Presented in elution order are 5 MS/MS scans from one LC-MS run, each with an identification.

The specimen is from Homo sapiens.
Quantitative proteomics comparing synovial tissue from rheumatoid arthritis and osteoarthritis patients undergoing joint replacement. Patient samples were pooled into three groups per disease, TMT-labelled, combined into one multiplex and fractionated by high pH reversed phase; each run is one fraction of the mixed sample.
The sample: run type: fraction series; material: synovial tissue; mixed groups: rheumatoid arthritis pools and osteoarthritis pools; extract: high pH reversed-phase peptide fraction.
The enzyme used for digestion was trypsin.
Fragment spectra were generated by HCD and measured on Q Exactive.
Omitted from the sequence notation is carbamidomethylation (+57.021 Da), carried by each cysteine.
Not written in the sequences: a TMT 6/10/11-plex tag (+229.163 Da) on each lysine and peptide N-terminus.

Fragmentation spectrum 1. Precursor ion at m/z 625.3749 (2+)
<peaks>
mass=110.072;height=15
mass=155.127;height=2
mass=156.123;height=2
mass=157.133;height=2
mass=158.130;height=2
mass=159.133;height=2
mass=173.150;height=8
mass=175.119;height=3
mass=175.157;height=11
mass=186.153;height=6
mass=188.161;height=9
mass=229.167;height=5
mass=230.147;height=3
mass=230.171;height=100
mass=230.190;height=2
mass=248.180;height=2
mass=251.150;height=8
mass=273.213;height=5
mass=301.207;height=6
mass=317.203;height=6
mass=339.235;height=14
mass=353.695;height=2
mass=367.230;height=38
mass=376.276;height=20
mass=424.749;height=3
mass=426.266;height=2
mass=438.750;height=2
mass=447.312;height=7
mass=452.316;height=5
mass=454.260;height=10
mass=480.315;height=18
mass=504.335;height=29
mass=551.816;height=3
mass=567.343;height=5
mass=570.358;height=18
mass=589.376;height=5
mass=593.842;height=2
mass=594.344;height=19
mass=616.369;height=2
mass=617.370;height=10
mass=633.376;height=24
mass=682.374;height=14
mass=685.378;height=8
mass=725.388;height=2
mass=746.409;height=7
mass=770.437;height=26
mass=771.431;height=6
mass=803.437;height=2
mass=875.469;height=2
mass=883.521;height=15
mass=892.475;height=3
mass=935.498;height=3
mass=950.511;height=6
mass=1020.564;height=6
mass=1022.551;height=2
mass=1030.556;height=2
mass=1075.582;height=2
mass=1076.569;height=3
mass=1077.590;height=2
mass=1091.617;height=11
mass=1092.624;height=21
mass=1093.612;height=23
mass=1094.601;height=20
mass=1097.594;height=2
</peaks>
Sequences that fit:
- HLHEGAK	99%
Mods: only the fixed ones
Assignments:
<peaks>
mass=110.072;height=15 = Imm-H
mass=155.127;height=2 = n/a
mass=156.123;height=2 = n/a
mass=157.133;height=2 = n/a
mass=158.130;height=2 = n/a
mass=159.133;height=2 = n/a
mass=173.150;height=8 = n/a
mass=175.119;height=3 = n/a
mass=175.157;height=11 = n/a
mass=186.153;height=6 = n/a
mass=188.161;height=9 = n/a
mass=229.167;height=5 = n/a
mass=230.147;height=3 = n/a
mass=230.171;height=100 = intact tag
mass=230.190;height=2 = n/a
mass=248.180;height=2 = n/a
mass=251.150;height=8 = n/a
mass=273.213;height=5 = n/a
mass=301.207;height=6 = n/a
mass=317.203;height=6 = n/a
mass=339.235;height=14 = a1
mass=353.695;height=2 = n/a
mass=367.230;height=38 = b1
mass=376.276;height=20 = y1
mass=424.749;height=3 = n/a
mass=426.266;height=2 = n/a
mass=438.750;height=2 = n/a
mass=447.312;height=7 = y2
mass=452.316;height=5 = a2
mass=454.260;height=10 = n/a
mass=480.315;height=18 = b2
mass=504.335;height=29 = y3
mass=551.816;height=3 = n/a
mass=567.343;height=5 = n/a
mass=570.358;height=18 = n/a
mass=589.376;height=5 = a3
mass=593.842;height=2 = n/a
mass=594.344;height=19 = n/a
mass=616.369;height=2 = prec-H2O²⁺
mass=617.370;height=10 = b3
mass=633.376;height=24 = y4
mass=682.374;height=14 = n/a
mass=685.378;height=8 = n/a
mass=725.388;height=2 = n/a
mass=746.409;height=7 = b4
mass=770.437;height=26 = y5
mass=771.431;height=6 = n/a
mass=803.437;height=2 = b5
mass=875.469;height=2 = n/a
mass=883.521;height=15 = y6
mass=892.475;height=3 = n/a
mass=935.498;height=3 = n/a
mass=950.511;height=6 = n/a
mass=1020.564;height=6 = n/a
mass=1022.551;height=2 = n/a
mass=1030.556;height=2 = n/a
mass=1075.582;height=2 = n/a
mass=1076.569;height=3 = n/a
mass=1077.590;height=2 = n/a
mass=1091.617;height=11 = n/a
mass=1092.624;height=21 = n/a
mass=1093.612;height=23 = n/a
mass=1094.601;height=20 = n/a
mass=1097.594;height=2 = n/a
</peaks>

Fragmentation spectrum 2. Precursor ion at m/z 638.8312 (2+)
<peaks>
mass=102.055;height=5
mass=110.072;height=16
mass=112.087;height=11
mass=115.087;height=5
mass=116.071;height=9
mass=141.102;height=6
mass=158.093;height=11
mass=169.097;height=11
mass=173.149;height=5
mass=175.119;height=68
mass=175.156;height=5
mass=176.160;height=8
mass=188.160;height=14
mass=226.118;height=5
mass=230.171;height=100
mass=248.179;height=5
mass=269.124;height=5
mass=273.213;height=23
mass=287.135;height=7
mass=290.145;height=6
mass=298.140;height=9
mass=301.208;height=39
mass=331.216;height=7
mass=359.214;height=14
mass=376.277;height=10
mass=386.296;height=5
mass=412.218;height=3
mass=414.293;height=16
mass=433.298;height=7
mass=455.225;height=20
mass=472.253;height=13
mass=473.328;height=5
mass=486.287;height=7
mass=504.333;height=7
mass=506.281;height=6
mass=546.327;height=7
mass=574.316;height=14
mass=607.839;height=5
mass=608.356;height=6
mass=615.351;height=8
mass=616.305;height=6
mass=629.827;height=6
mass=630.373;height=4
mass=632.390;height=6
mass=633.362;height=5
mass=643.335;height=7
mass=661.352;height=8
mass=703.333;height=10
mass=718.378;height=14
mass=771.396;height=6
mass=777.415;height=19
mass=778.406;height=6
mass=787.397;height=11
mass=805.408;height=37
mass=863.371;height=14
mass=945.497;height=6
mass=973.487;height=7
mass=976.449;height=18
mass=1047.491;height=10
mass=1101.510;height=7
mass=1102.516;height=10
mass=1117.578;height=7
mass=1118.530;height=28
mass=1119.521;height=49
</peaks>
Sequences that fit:
- ALCSGSPAER	99%
Mods: only the fixed ones | Species: Homo sapiens
Assignments:
<peaks>
mass=102.055;height=5 = Imm-E
mass=110.072;height=16 = n/a
mass=112.087;height=11 = Imm-R-NH3
mass=115.087;height=5 = n/a
mass=116.071;height=9 = n/a
mass=141.102;height=6 = internal PA-CO
mass=158.093;height=11 = y1-NH3
mass=169.097;height=11 = internal PA
mass=173.149;height=5 = n/a
mass=175.119;height=68 = y1
mass=175.156;height=5 = n/a
mass=176.160;height=8 = n/a
mass=188.160;height=14 = n/a
mass=226.118;height=5 = n/a
mass=230.171;height=100 = intact tag
mass=248.179;height=5 = n/a
mass=269.124;height=5 = n/a
mass=273.213;height=23 = a1
mass=287.135;height=7 = y2-NH3
mass=290.145;height=6 = n/a
mass=298.140;height=9 = internal PAE
mass=301.208;height=39 = b1
mass=331.216;height=7 = n/a
mass=359.214;height=14 = n/a
mass=376.277;height=10 = n/a
mass=386.296;height=5 = a2
mass=412.218;height=3 = n/a
mass=414.293;height=16 = b2
mass=433.298;height=7 = n/a
mass=455.225;height=20 = y4-NH3
mass=472.253;height=13 = y4
mass=473.328;height=5 = n/a
mass=486.287;height=7 = n/a
mass=504.333;height=7 = n/a
mass=506.281;height=6 = n/a
mass=546.327;height=7 = a3
mass=574.316;height=14 = b3
mass=607.839;height=5 = n/a
mass=608.356;height=6 = n/a
mass=615.351;height=8 = n/a
mass=616.305;height=6 = y6
mass=629.827;height=6 = prec-H2O²⁺
mass=630.373;height=4 = n/a
mass=632.390;height=6 = n/a
mass=633.362;height=5 = a4
mass=643.335;height=7 = b4-H2O
mass=661.352;height=8 = b4
mass=703.333;height=10 = y7
mass=718.378;height=14 = b5
mass=771.396;height=6 = n/a
mass=777.415;height=19 = a6
mass=778.406;height=6 = n/a
mass=787.397;height=11 = b6-H2O
mass=805.408;height=37 = b6
mass=863.371;height=14 = y8
mass=945.497;height=6 = a8
mass=973.487;height=7 = b8
mass=976.449;height=18 = y9
mass=1047.491;height=10 = n/a
mass=1101.510;height=7 = n/a
mass=1102.516;height=10 = n/a
mass=1117.578;height=7 = n/a
mass=1118.530;height=28 = n/a
mass=1119.521;height=49 = n/a
</peaks>

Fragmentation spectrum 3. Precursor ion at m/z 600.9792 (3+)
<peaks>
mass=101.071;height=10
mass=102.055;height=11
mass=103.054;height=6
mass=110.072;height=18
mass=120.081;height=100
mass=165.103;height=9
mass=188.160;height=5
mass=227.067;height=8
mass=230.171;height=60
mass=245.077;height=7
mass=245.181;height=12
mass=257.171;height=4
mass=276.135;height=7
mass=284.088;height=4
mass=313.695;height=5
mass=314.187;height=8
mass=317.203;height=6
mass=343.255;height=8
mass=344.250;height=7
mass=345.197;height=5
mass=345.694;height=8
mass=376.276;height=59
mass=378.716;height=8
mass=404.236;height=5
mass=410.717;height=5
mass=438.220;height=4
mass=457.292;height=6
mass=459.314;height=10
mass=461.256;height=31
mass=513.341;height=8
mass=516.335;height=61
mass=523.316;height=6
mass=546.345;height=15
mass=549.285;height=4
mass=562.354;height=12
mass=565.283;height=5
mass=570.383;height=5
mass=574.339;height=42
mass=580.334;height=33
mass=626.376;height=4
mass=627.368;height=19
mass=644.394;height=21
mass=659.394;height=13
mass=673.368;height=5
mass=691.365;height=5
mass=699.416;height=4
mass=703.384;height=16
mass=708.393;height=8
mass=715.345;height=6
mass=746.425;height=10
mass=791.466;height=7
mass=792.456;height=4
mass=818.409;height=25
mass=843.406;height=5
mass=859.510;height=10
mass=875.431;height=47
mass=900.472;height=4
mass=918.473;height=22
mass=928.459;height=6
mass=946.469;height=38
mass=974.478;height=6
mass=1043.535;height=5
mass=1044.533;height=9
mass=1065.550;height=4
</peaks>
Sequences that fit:
- LNLCEDGPCHK	90%
Mods: only the fixed ones | Species: Homo sapiens
Assignments:
<peaks>
mass=101.071;height=10 = n/a
mass=102.055;height=11 = Imm-E
mass=103.054;height=6 = n/a
mass=110.072;height=18 = Imm-H
mass=120.081;height=100 = n/a
mass=165.103;height=9 = n/a
mass=188.160;height=5 = n/a
mass=227.067;height=8 = n/a
mass=230.171;height=60 = intact tag
mass=245.077;height=7 = n/a
mass=245.181;height=12 = n/a
mass=257.171;height=4 = y2²⁺
mass=276.135;height=7 = n/a
mass=284.088;height=4 = n/a
mass=313.695;height=5 = n/a
mass=314.187;height=8 = n/a
mass=317.203;height=6 = n/a
mass=343.255;height=8 = b1
mass=344.250;height=7 = n/a
mass=345.197;height=5 = n/a
mass=345.694;height=8 = n/a
mass=376.276;height=59 = y1
mass=378.716;height=8 = n/a
mass=404.236;height=5 = n/a
mass=410.717;height=5 = n/a
mass=438.220;height=4 = n/a
mass=457.292;height=6 = b2
mass=459.314;height=10 = n/a
mass=461.256;height=31 = n/a
mass=513.341;height=8 = y2
mass=516.335;height=61 = n/a
mass=523.316;height=6 = n/a
mass=546.345;height=15 = n/a
mass=549.285;height=4 = n/a
mass=562.354;height=12 = n/a
mass=565.283;height=5 = n/a
mass=570.383;height=5 = b3
mass=574.339;height=42 = n/a
mass=580.334;height=33 = n/a
mass=626.376;height=4 = n/a
mass=627.368;height=19 = n/a
mass=644.394;height=21 = n/a
mass=659.394;height=13 = n/a
mass=673.368;height=5 = y3
mass=691.365;height=5 = n/a
mass=699.416;height=4 = n/a
mass=703.384;height=16 = n/a
mass=708.393;height=8 = n/a
mass=715.345;height=6 = n/a
mass=746.425;height=10 = n/a
mass=791.466;height=7 = n/a
mass=792.456;height=4 = n/a
mass=818.409;height=25 = n/a
mass=843.406;height=5 = n/a
mass=859.510;height=10 = n/a
mass=875.431;height=47 = n/a
mass=900.472;height=4 = n/a
mass=918.473;height=22 = n/a
mass=928.459;height=6 = n/a
mass=946.469;height=38 = n/a
mass=974.478;height=6 = b6
mass=1043.535;height=5 = n/a
mass=1044.533;height=9 = n/a
mass=1065.550;height=4 = n/a
</peaks>

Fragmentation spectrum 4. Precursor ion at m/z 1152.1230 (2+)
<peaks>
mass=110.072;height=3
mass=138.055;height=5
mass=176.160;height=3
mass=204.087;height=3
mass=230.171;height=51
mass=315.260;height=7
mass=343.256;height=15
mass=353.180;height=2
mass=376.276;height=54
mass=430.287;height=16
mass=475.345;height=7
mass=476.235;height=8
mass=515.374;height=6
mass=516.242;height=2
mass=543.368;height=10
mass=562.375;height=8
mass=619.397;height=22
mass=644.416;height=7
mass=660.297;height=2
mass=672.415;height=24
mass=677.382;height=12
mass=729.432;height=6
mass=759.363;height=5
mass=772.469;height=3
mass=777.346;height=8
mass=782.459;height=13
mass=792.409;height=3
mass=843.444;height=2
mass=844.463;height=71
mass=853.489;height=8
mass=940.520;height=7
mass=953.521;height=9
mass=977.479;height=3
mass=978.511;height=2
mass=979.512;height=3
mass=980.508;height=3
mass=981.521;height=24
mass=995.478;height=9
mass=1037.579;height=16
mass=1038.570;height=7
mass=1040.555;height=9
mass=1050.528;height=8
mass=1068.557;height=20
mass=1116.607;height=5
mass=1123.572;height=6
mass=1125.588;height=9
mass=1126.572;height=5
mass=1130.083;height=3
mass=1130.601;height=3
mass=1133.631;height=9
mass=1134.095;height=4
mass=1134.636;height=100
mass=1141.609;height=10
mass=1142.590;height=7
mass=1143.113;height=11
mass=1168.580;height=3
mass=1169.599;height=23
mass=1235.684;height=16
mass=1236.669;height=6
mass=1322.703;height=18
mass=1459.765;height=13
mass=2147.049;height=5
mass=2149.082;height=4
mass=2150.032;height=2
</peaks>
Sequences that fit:
- LSLEGDHSTPPSAYGSVK	99%
Mods: only the fixed ones
Assignments:
<peaks>
mass=110.072;height=3 = Imm-H
mass=138.055;height=5 = n/a
mass=176.160;height=3 = n/a
mass=204.087;height=3 = n/a
mass=230.171;height=51 = intact tag
mass=315.260;height=7 = a1
mass=343.256;height=15 = b1
mass=353.180;height=2 = internal PPSA
mass=376.276;height=54 = y1
mass=430.287;height=16 = b2
mass=475.345;height=7 = y2
mass=476.235;height=8 = n/a
mass=515.374;height=6 = a3
mass=516.242;height=2 = internal PPSAY
mass=543.368;height=10 = b3
mass=562.375;height=8 = y3
mass=619.397;height=22 = y4
mass=644.416;height=7 = a4
mass=660.297;height=2 = n/a
mass=672.415;height=24 = b4
mass=677.382;height=12 = n/a
mass=729.432;height=6 = b5
mass=759.363;height=5 = n/a
mass=772.469;height=3 = n/a
mass=777.346;height=8 = n/a
mass=782.459;height=13 = y5
mass=792.409;height=3 = n/a
mass=843.444;height=2 = n/a
mass=844.463;height=71 = b6
mass=853.489;height=8 = y6
mass=940.520;height=7 = y7
mass=953.521;height=9 = a7
mass=977.479;height=3 = n/a
mass=978.511;height=2 = n/a
mass=979.512;height=3 = n/a
mass=980.508;height=3 = n/a
mass=981.521;height=24 = b7
mass=995.478;height=9 = n/a
mass=1037.579;height=16 = y8
mass=1038.570;height=7 = n/a
mass=1040.555;height=9 = a8
mass=1050.528;height=8 = b8-H2O
mass=1068.557;height=20 = b8
mass=1116.607;height=5 = y9-H2O
mass=1123.572;height=6 = n/a
mass=1125.588;height=9 = n/a
mass=1126.572;height=5 = n/a
mass=1130.083;height=3 = n/a
mass=1130.601;height=3 = n/a
mass=1133.631;height=9 = n/a
mass=1134.095;height=4 = n/a
mass=1134.636;height=100 = y9
mass=1141.609;height=10 = a9
mass=1142.590;height=7 = n/a
mass=1143.113;height=11 = prec-H2O²⁺
mass=1168.580;height=3 = n/a
mass=1169.599;height=23 = b9
mass=1235.684;height=16 = y10
mass=1236.669;height=6 = n/a
mass=1322.703;height=18 = y11
mass=1459.765;height=13 = y12
mass=2147.049;height=5 = n/a
mass=2149.082;height=4 = n/a
mass=2150.032;height=2 = n/a
</peaks>

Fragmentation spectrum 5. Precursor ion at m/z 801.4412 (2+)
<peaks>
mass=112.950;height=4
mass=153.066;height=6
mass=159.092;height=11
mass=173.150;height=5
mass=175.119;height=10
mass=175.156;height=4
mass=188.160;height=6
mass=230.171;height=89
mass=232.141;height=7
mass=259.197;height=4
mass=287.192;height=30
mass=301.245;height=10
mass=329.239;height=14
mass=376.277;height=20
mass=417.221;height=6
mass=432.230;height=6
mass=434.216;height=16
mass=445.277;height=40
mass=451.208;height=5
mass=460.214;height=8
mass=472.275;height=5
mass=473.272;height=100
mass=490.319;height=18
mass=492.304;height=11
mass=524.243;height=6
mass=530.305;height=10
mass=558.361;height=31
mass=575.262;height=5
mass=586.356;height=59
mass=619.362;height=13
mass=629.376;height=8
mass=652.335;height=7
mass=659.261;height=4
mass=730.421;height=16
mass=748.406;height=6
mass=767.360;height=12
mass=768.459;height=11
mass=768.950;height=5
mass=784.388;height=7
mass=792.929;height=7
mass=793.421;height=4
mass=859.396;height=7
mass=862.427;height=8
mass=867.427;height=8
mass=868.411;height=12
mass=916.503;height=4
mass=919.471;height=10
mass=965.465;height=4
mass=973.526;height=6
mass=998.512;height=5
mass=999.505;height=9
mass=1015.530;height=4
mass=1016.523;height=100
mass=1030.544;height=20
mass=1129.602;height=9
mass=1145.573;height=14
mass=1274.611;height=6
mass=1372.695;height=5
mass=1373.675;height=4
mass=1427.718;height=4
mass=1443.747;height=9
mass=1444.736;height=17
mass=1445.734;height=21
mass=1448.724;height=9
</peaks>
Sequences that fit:
- GWIPGNEENK	99%
Mods: only the fixed ones | Species: Homo sapiens
Assignments:
<peaks>
mass=112.950;height=4 = n/a
mass=153.066;height=6 = n/a
mass=159.092;height=11 = Imm-W
mass=173.150;height=5 = n/a
mass=175.119;height=10 = n/a
mass=175.156;height=4 = n/a
mass=188.160;height=6 = n/a
mass=230.171;height=89 = intact tag
mass=232.141;height=7 = n/a
mass=259.197;height=4 = a1
mass=287.192;height=30 = b1
mass=301.245;height=10 = n/a
mass=329.239;height=14 = n/a
mass=376.277;height=20 = y1
mass=417.221;height=6 = n/a
mass=432.230;height=6 = n/a
mass=434.216;height=16 = n/a
mass=445.277;height=40 = a2
mass=451.208;height=5 = n/a
mass=460.214;height=8 = n/a
mass=472.275;height=5 = n/a
mass=473.272;height=100 = b2
mass=490.319;height=18 = y2
mass=492.304;height=11 = n/a
mass=524.243;height=6 = n/a
mass=530.305;height=10 = n/a
mass=558.361;height=31 = a3
mass=575.262;height=5 = n/a
mass=586.356;height=59 = b3
mass=619.362;height=13 = y3
mass=629.376;height=8 = n/a
mass=652.335;height=7 = n/a
mass=659.261;height=4 = n/a
mass=730.421;height=16 = n/a
mass=748.406;height=6 = y4
mass=767.360;height=12 = n/a
mass=768.459;height=11 = n/a
mass=768.950;height=5 = n/a
mass=784.388;height=7 = n/a
mass=792.929;height=7 = prec-NH3²⁺
mass=793.421;height=4 = n/a
mass=859.396;height=7 = n/a
mass=862.427;height=8 = n/a
mass=867.427;height=8 = n/a
mass=868.411;height=12 = n/a
mass=916.503;height=4 = n/a
mass=919.471;height=10 = y6
mass=965.465;height=4 = n/a
mass=973.526;height=6 = n/a
mass=998.512;height=5 = y7-H2O
mass=999.505;height=9 = y7-NH3
mass=1015.530;height=4 = n/a
mass=1016.523;height=100 = y7
mass=1030.544;height=20 = n/a
mass=1129.602;height=9 = y8
mass=1145.573;height=14 = n/a
mass=1274.611;height=6 = n/a
mass=1372.695;height=5 = n/a
mass=1373.675;height=4 = n/a
mass=1427.718;height=4 = n/a
mass=1443.747;height=9 = n/a
mass=1444.736;height=17 = n/a
mass=1445.734;height=21 = n/a
mass=1448.724;height=9 = n/a
</peaks>